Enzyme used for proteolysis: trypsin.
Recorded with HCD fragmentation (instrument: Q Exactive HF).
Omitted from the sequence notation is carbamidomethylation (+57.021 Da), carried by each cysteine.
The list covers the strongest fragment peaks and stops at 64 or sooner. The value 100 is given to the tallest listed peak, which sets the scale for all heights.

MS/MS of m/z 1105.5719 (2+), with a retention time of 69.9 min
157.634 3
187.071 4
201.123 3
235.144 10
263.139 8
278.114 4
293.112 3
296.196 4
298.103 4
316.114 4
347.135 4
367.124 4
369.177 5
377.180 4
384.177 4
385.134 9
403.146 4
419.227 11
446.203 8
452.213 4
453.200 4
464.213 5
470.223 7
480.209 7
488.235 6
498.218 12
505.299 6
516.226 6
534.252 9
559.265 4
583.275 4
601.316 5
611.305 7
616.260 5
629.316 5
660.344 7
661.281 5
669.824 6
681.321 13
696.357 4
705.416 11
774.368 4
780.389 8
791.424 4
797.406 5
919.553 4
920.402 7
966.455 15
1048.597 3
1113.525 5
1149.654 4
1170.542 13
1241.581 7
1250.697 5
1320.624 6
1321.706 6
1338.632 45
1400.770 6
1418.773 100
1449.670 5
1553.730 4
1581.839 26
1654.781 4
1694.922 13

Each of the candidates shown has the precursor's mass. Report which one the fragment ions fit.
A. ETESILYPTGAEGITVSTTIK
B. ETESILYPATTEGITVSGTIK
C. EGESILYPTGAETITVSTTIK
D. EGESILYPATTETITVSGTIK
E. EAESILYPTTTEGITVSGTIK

D, EGESILYPATTETITVSGTIK. How many b and y ions does each candidate match? 2 for A, 2 for B, 10 for C, 15 for D and 2 for E.

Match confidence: confident, 99%
Assigned peaks:
b2+	187.07
int SI	201.12
b3-H2O+	298.10
b3+	316.11
b4-H2O+	385.13
b4+	403.15
a5+	488.24
b5-H2O+	498.22
y5+	505.30
b5+	516.23
a6+	601.32
b6-H2O+	611.31
b6+	629.32
y7+	705.42
b7-H2O+	774.37
y15++	791.42
y9+	919.55
y10+	1048.60
y12+	1250.70
y13+	1321.71
y14-H2O+	1400.77
y14+	1418.77
y15+	1581.84
y16+	1694.92